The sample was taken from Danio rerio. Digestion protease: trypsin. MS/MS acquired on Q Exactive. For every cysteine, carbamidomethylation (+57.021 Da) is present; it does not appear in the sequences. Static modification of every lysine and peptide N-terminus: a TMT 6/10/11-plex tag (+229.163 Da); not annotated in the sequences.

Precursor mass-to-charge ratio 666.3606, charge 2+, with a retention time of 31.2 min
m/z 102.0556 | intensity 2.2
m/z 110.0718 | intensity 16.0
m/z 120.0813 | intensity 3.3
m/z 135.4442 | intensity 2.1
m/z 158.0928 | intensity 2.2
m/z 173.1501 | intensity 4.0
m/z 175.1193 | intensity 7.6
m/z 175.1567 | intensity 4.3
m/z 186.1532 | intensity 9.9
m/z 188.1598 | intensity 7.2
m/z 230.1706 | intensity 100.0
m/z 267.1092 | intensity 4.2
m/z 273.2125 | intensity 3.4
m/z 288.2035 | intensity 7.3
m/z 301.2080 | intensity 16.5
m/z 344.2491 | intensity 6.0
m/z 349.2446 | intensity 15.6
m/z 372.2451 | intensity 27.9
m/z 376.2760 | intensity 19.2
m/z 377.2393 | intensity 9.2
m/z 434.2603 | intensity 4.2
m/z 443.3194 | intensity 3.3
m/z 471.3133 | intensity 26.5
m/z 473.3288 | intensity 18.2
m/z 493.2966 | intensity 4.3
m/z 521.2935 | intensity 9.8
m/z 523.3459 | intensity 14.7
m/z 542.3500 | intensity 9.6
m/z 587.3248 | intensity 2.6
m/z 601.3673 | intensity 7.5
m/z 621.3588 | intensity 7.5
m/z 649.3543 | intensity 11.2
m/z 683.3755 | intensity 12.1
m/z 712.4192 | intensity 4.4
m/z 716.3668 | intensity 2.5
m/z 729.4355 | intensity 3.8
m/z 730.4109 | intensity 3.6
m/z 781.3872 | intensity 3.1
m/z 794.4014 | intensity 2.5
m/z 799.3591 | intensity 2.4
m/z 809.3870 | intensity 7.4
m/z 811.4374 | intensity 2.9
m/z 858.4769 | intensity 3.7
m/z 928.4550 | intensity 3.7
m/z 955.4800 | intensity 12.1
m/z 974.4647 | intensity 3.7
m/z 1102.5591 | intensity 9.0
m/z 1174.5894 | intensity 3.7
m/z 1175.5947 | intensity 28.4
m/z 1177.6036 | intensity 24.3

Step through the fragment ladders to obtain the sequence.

A precursor at m/z 666.3606 with charge 2+ means a neutral mass of 1330.707 Da.

In the y series, reading runs from the C-terminus and begins at water plus a proton (19.018):
y1 376.2760: +357.2582 = K(+229.16)
y2 523.3459: +147.0699 = F
y3 683.3755: +160.0296 = C(+57.02)
y4 811.4374: +128.0619 = Q
y6 955.4800: +144.0426 = maybe G + S; order not shown
What remains between the final y ion and the whole peptide (MH+)? 376.23 = F with the terminal +229.16

From a start of one proton (1.007), the b ions read from the N-terminal end:
b1 377.2393: +376.2320 = F with the terminal +229.16
b2 434.2603: +57.0210 = G
b3 521.2935: +87.0332 = S
b4 649.3543: +128.0608 = Q
b5 809.3870: +160.0327 = C(+57.02)
What is left from the last b ion to MH+ less water: 504.32 = maybe F + K(+229.16); order not shown

Match: FGSQCFK, calculated mass 1330.711 Da.

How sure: very strong
Annotated peaks:
- 230.17: intact tag
- 376.28: y1
- 349.24: a1
- 523.35: y2
- 955.48: y6
- 683.38: y3
- 649.35: b4
- 521.29: b3
- 377.24: b1
- 621.36: a4
- 809.39: b5
- 493.30: a3
- 434.26: b2
- 120.08: immonium F
- 781.39: a5
- 811.44: y4
- 794.40: y4-NH3
Apparently also in the isolation window: AAVPSGASTGVHEALELR, 3+, precursor 665.36. Ions: y1 175.12, y2 288.20, b2 372.25, b3 471.31, y5 601.37, b6 712.42, y6 730.41